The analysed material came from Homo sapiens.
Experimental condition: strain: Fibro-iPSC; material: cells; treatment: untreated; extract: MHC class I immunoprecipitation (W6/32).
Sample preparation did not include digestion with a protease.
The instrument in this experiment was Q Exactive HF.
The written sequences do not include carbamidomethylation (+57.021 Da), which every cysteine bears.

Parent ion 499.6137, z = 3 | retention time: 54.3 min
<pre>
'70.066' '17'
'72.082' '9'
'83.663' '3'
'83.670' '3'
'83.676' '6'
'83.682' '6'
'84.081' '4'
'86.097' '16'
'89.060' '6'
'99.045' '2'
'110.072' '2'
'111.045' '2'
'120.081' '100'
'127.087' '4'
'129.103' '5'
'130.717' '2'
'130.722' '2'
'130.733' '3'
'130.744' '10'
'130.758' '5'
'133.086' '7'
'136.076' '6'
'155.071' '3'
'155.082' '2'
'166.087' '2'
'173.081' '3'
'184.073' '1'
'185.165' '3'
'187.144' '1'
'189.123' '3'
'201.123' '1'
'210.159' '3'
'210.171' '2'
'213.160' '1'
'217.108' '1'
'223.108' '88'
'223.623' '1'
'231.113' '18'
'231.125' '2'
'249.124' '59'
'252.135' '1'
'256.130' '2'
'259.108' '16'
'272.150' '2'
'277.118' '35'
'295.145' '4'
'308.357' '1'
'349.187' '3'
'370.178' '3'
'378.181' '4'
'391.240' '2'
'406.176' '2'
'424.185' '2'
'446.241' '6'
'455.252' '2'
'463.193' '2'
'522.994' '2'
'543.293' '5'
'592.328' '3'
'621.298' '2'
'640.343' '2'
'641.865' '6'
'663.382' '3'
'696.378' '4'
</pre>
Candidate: GPPPPPPPPPPHLLS
P(correct): 90%
Alternative assignments: -
Mods: none
Calculated monoisotopic mass: 1495.8187 Da
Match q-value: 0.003
Protein match: Survival motor neuron protein (SMN1, Q16637)
Taxon: Homo sapiens
Residues the ladder does not order: G1-P2, P10-S15
Peak identities:
70.07: P immonium
86.10: L/I immonium
446.24: b5
543.29: b6
127.09: a2
663.38: y6
349.19: b4
640.34: b7
110.07: H immonium
155.08: b2
252.14: b3
201.12: y2-18